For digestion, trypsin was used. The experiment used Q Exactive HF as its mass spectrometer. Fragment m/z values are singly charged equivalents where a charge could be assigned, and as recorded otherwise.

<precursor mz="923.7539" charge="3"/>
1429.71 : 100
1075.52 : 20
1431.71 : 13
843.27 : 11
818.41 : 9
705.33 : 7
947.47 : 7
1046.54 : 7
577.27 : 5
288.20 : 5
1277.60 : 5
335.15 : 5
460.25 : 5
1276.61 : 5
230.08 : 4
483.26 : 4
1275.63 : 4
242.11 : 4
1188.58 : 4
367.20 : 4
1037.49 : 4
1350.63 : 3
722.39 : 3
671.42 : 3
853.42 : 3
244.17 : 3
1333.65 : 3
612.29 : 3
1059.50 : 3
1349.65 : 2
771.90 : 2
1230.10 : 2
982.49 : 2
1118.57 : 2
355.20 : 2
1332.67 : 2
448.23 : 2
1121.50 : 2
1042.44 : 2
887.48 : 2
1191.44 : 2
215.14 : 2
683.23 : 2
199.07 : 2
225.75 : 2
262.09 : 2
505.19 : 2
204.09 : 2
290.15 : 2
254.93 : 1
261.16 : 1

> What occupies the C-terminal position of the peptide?
R = arginine.

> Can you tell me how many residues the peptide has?
23 residues long.

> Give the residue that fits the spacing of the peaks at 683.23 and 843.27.
The spacing comes out at 160.04. That corresponds to cysteine (C) with carbamidomethylation, residue mass 160.03.

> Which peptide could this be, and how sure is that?
YM[Oxidation]EENC[Carbamidomethyl]PSLSLPGSLQELQELC[Carbamidomethyl]R, probability 0.99

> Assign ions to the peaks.
internal-PGS (242.11); y(2) (335.15); internal-SLPG (355.20); y(3) (448.23); internal-PGSLQ (483.26); y(4) (577.27); b(5) (683.23); y(5) (705.33); y(13)²⁺ (771.90); y(6) (818.41); b(6) (843.27); y(7) (947.47); y(8) (1075.52); y(9) (1188.58); y(21)²⁺ (1230.10); y(10) (1275.63); y(11) (1332.67); y(12) (1429.71)

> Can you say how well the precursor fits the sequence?
Using the theoretical m/z of 923.7558, one obtains an error of -2.1 ppm.

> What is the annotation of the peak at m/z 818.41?
The peak at m/z 818.41 is assigned to y(6), which represents the last 6 residues (LQELCR), charge 1+.

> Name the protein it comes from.
Troponin I, skeletal, fast 2b.1 (tnni2b.1, Q567W1), residues 40 to 62.